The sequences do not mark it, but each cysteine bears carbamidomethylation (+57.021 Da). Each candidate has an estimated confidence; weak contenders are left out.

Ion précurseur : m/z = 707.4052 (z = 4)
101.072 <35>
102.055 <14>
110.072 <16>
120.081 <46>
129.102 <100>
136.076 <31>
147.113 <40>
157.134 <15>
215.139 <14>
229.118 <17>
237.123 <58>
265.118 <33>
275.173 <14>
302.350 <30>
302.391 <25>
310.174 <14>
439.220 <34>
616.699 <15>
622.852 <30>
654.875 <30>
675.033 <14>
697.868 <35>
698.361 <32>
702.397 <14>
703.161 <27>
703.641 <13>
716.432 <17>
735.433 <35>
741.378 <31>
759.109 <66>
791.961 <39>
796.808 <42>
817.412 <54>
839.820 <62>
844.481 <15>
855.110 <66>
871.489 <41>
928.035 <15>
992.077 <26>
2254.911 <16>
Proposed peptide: (-17.03)-QVVELAVKEHKAEILALQQALKEQK [almost certain, 99%]
Formula: C127H216N34O38; Theoretical neutral mass: 2825.6015 Da; Mass error: -3.5 ppm; Matched intensity: 57%; Cleavages seen: 13 of 24; Protein: Citron Rho-interacting kinase (CIT, O14578); Residues: 1087-1111; Taxon: Homo sapiens
Marked peaks:
101.072 <35> immonium Q
102.055 <14> immonium E
110.072 <16> immonium H
120.081 <46> n/a
129.102 <100> y1-H2O
136.076 <31> n/a
147.113 <40> y1
157.134 <15> n/a
215.139 <14> n/a
229.118 <17> int(VE)
237.123 <58> n/a
265.118 <33> n/a
275.173 <14> y2
302.350 <30> n/a
302.391 <25> n/a
310.174 <14> b3
439.220 <34> b4
616.699 <15> y16^3
622.852 <30> b11^2
654.875 <30> n/a
675.033 <14> n/a
697.868 <35> n/a
698.361 <32> n/a
702.397 <14> y18^3
703.161 <27> parent-NH3^4
703.641 <13> n/a
716.432 <17> y6
735.433 <35> y19^3
741.378 <31> n/a
759.109 <66> y20^3
791.961 <39> y14^2
796.808 <42> y21^3
817.412 <54> n/a
839.820 <62> y22^3
844.481 <15> y7
855.110 <66> n/a
871.489 <41> b16^2
928.035 <15> b17^2
992.077 <26> b18^2
2254.911 <16> n/a

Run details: The analysed material came from Homo sapiens. The sample: material: cultured breast cancer cells; fraction: 01. Enzyme used for proteolysis: trypsin. MS/MS fragmentation: HCD.